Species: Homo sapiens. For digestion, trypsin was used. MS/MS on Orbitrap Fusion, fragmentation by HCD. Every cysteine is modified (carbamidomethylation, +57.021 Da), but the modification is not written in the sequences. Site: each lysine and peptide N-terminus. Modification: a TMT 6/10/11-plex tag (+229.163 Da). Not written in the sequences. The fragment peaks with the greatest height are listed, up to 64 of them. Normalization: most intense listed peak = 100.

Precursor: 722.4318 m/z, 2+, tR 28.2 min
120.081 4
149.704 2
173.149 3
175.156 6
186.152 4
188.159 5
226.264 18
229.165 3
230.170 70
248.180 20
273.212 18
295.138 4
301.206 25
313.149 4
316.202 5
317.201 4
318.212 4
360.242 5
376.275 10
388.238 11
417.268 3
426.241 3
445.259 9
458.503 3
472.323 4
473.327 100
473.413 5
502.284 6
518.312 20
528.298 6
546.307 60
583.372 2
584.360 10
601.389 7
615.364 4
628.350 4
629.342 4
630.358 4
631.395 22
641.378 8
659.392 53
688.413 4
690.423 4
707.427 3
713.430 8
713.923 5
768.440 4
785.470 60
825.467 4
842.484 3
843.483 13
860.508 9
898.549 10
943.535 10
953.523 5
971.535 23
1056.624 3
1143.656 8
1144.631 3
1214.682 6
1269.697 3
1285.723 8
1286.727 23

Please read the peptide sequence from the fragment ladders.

The precursor sits at m/z 722.4318 with charge 2+, so the neutral mass is 1442.849 Da.

The y-ion series, read from the C-terminus, with a start of 19.018 (water plus a proton):
y1 376.275: +357.257 = K(+229.16)
y2 473.327: +97.052 = P
y3 601.389: +128.062 = Q
y4 688.413: +87.024 = S
y5 785.470: +97.057 = P
y6 898.549: +113.079 = L/I
y8 1056.624: +158.075 = perhaps A + S, or G + T (order unknown)
y9 1143.656: +87.032 = S
Beyond the last y ion, up to the whole peptide (MH+): 300.20 = A with the terminal +229.16

b ladder, starting at 1.007 for a proton, read from the N-terminus:
b1 301.206: +300.199 = A with the terminal +229.16
b2 388.238: +87.032 = S
b3 445.259: +57.021 = G
b4 546.307: +101.048 = T
b5 659.392: +113.085 = L/I
b7 843.483: +184.091 = perhaps P + S (order unknown)
b8 971.535: +128.052 = Q
Taking water and the last b ion from MH+ leaves 454.31 = perhaps K(+229.16) + P (order unknown)

Spectrum assigned to ASGTLPSQPK (calc. 1442.850 Da). The mass differences alone cannot distinguish L from I.

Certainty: 0.99
Identified fragments: 230.170: whole tag, 273.212: a1, 295.138: int PSQ-H2O, 301.206: b1, 313.149: int PSQ, 360.242: a2, 376.275: y1, 388.238: b2, 417.268: a3, 445.259: b3, 473.327: y2, 518.312: a4, 528.298: b4-H2O, 546.307: b4, 583.372: y3-H2O, 584.360: y3-NH3, 601.389: y3, 631.395: a5, 641.378: b5-H2O, 659.392: b5, 688.413: y4, 713.430: precursor-H2O++, 713.923: precursor-NH3++, 768.440: y5-NH3, 785.470: y5, 825.467: b7-H2O, 843.483: b7, 898.549: y6, 943.535: a8, 953.523: b8-H2O, 971.535: b8, 1056.624: y8, 1143.656: y9